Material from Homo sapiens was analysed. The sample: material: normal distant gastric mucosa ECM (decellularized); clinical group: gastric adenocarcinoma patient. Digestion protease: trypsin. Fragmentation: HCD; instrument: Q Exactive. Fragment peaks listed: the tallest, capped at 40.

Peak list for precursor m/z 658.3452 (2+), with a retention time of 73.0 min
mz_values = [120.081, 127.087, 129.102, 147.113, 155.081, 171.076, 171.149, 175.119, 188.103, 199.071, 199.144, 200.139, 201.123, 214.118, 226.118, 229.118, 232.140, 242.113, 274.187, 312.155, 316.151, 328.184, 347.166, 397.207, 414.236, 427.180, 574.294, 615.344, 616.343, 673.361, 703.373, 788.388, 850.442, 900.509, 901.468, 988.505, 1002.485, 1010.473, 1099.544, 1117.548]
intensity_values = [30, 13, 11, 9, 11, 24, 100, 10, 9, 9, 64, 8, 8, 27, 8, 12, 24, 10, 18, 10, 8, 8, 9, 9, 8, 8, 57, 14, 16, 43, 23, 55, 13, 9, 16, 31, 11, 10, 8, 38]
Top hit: VVESLDVGQDRV
Assignment confidence: 99%
Runners-up: none
Mods: none | Calculated monoisotopic mass: 1314.6779 Da | Precursor mass error: -1.6 ppm | Matched intensity: 59% | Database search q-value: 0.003 | Organism: Homo sapiens | Measured neutral mass: 1314.676 Da | Cleavage: one end was not made by the enzyme
Fragment annotation: a2 = 171.149, b2 = 199.144, internal-SL = 201.123, internal-VE = 229.118, y2 = 274.187, internal-VES = 316.151, b3 = 328.184, b4-H2O = 397.207, y5 = 574.294, y6 = 673.361, y7 = 788.388, y8 = 901.468, y9 = 988.505, y10-H2O = 1099.544, y10 = 1117.548